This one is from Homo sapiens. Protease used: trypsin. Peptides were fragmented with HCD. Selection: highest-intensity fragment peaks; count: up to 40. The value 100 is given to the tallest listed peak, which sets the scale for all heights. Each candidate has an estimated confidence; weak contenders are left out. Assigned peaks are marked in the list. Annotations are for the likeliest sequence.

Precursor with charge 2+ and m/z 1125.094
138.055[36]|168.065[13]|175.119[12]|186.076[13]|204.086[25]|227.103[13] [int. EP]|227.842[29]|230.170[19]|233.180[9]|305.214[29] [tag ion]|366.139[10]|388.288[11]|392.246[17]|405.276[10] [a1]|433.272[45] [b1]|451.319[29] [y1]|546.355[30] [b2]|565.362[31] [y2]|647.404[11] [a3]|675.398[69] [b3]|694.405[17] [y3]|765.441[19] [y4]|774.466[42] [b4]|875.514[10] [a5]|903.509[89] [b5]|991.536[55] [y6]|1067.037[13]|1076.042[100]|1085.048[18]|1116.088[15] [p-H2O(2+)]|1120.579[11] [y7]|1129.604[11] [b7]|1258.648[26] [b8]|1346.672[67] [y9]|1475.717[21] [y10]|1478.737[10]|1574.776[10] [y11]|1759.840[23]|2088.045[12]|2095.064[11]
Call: (tmtpro)-QLEVEPEEPEAENK(tmtpro) (prob. 99%)
Elemental formula: C85[13C]14H159N19[15N]4O35
Calculated mass: 2248.1720 Da
Intensity explained: 63%
Bonds covered: 11 of 13
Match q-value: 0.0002
Protein: Lon protease homolog, mitochondrial (LONP1, P36776)
Organism: Homo sapiens
Order not shown by the fragments: P6-E7, P9-E10